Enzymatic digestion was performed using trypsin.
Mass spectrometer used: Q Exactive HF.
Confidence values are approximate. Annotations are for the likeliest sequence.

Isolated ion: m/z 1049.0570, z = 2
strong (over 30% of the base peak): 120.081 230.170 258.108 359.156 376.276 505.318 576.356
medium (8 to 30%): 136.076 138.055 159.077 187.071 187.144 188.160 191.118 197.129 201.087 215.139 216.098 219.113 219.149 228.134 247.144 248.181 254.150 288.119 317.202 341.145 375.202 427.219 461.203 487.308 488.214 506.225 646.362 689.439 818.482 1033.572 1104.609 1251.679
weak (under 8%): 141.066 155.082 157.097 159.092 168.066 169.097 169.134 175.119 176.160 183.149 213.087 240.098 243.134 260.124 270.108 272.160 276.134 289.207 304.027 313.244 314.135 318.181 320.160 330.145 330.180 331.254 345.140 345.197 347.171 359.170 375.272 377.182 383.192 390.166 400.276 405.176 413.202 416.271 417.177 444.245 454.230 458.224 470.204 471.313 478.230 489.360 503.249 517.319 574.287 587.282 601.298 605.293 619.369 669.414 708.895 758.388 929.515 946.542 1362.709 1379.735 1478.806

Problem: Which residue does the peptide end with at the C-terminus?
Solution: It is lysine (K).

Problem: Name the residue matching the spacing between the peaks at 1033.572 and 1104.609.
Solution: Delta = 71.037; match: alanine (A) (residue mass 71.037).

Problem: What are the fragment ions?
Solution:
mz,ion
376.276,y1
505.318,y2
576.356,y3
689.439,y4
818.482,y5
946.542,y6
1033.572,y7
1104.609,y8
1251.679,y9
1379.735,y10
1478.806,y11
215.139,b2
272.160,b3
487.308,y2-H2O
929.515,y6-NH3
1362.709,y10-NH3
197.129,b2-H2O
254.150,b3-H2O
383.192,b4-H2O
454.230,b5-H2O
601.298,b6-H2O
187.144,a2
240.098,internal GEA-H2O
258.108,internal GEA
270.108,internal TGE-H2O
288.119,internal TGE
318.181,internal AFV
345.140,internal SQE
347.171,internal QFA
359.156,internal TGEA
375.202,internal FVQ
405.176,internal GEAF
458.224,internal SQEL
120.081,imm(F)
230.170,whole tag

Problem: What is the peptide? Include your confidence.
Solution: ITGEAFVQFASQELAEK[TMT6plex] - 0.99

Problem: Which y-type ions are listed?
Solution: y1, y2, y3, y4, y5, y6, y7, y8, y9, y10 and y11.

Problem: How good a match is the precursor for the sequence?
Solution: Taking 1049.0569 as the calculated m/z, the error equals +0.1 ppm.